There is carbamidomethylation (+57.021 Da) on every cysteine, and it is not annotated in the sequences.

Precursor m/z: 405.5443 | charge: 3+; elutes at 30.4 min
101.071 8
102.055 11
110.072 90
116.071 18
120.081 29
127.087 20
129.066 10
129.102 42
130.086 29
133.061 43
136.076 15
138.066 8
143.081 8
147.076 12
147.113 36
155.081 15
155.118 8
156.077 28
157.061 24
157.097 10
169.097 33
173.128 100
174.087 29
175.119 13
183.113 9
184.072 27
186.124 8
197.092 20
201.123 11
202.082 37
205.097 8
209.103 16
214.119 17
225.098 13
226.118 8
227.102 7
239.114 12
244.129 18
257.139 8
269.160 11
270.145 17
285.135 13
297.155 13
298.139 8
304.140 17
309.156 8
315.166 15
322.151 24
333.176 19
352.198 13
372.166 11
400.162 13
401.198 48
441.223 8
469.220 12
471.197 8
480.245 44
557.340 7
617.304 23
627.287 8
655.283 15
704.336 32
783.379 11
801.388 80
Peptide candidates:
1. VNSLPSHFGEK | 0.99
Theoretical neutral mass: 1213.6091 Da | Mass error: +1.6 ppm | Bonds covered: 7 of 10 | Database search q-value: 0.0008 | Neutral mass: 1213.611 Da
Peak annotations:
- 102.055: immonium E
- 110.072: immonium H
- 120.081: immonium F
- 129.102: y1-H2O
- 130.086: y1-NH3
- 147.113: y1
- 186.124: a2
- 197.092: b2-NH3
- 214.119: b2
- 304.140: int. PSH-H2O
- 309.156: y5^2
- 315.166: y3-H2O
- 322.151: int. PSH
- 333.176: y3
- 372.166: int. SHF
- 401.198: y7^2
- 469.220: int. PSHF
- 471.197: int. HFGE
- 480.245: y4
- 617.304: y5
- 655.283: int. PSHFGE
- 704.336: y6
- 783.379: y7-H2O
- 801.388: y7

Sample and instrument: Source organism: Synechococcus elongatus PCC 7942 = FACHB-805. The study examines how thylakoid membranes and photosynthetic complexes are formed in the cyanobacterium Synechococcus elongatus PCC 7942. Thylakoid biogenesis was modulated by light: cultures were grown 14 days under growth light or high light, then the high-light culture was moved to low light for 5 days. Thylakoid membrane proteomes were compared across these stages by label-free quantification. Isolated thylakoid membranes digested in-solution with trypsin (Rapigest, ammonium bicarbonate), C18 StageTip desalting; nanoLC-MS/MS on a Q Exactive in data-dependent top-10 mode; label-free quantification in Progenesis QI. Sample conditions: strain: PCC 7942; material: isolated thylakoid membranes; genotype: wild type; medium: BG11; treatment: growth light (40 µmol photons m-2 s-1); time: 14 days. For digestion, trypsin was used. The instrument was Q Exactive.